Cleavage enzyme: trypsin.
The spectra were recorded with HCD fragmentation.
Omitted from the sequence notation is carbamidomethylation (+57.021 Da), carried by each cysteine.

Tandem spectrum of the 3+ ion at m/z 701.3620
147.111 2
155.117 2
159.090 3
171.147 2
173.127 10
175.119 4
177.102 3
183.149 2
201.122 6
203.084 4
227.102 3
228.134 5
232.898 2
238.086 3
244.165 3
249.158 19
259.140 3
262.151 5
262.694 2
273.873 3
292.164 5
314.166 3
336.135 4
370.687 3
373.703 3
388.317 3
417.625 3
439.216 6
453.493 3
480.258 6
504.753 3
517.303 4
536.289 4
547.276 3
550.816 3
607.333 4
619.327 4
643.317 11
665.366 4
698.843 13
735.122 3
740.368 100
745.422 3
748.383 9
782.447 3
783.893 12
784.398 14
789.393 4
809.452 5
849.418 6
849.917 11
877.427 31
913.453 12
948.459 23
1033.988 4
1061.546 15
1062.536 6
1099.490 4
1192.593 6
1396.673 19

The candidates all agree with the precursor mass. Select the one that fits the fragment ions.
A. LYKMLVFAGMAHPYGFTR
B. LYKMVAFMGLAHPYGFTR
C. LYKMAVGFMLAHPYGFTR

Selected: C, LYKMAVGFMLAHPYGFTR.

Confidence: confident, 99%
Fragment assignments: 175.119 = y1, 203.084 = int. MA, 228.134 = int. AVG, 249.158 = a2, 259.140 = b2-H2O, 292.164 = int. YK, 336.135 = int. GFM, 370.687 = y6^2, 373.703 = b7-NH3^2, 439.216 = y7^2, 480.258 = y4, 536.289 = b4, 607.333 = b5, 643.317 = y5, 698.843 = y12^2, 740.368 = y6, 748.383 = y13^2, 783.893 = y14^2, 784.398 = y14^2 iso1, 849.418 = y15^2, 849.917 = y15^2 iso1, 877.427 = y7, 913.453 = y16^2, 948.459 = y8, 1061.546 = y9, 1192.593 = y10, 1396.673 = y12